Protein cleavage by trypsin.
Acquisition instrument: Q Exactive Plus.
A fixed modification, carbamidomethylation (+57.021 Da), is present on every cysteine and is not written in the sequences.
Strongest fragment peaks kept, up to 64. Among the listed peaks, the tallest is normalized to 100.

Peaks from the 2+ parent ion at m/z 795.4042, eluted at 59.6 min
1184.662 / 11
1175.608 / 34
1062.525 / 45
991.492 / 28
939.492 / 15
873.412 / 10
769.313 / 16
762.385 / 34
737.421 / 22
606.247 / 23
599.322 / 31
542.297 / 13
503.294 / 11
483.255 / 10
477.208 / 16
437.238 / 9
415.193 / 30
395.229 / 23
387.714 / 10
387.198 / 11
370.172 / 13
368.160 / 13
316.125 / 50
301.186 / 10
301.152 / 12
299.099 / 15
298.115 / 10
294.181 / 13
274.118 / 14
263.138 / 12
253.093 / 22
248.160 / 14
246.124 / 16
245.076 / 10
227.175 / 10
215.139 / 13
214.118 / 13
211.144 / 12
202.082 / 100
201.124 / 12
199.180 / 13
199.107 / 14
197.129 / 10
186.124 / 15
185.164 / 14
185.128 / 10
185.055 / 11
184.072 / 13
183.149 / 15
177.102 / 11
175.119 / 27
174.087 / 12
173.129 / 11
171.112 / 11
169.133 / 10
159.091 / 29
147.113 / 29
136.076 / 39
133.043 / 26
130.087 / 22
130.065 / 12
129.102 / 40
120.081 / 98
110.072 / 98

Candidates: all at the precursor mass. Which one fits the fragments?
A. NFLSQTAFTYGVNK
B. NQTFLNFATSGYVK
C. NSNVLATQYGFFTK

NSNVLATQYGFFTK, option C. Matching the b and y ions to the spectrum gives 2 for A, 1 for B and 11 for C.

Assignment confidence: firm
Annotated peaks:
120.08 → Imm-F
129.10 → y1-H2O
130.09 → y1-NH3
136.08 → Imm-Y
147.11 → y1
174.09 → a2
184.07 → b2-H2O
185.06 → b2-NH3
185.13 → int(LA)
186.12 → int(NV-CO)
202.08 → b2
214.12 → int(NV)
248.16 → y2
298.12 → b3-H2O
299.10 → b3-NH3
301.15 → int(SNV)
316.13 → b3
368.16 → int(YGF)
387.20 → a4
395.23 → y3
415.19 → b4
542.30 → y4
762.39 → y6
873.41 → y7-NH3
991.49 → b9
1062.53 → y9
1175.61 → y10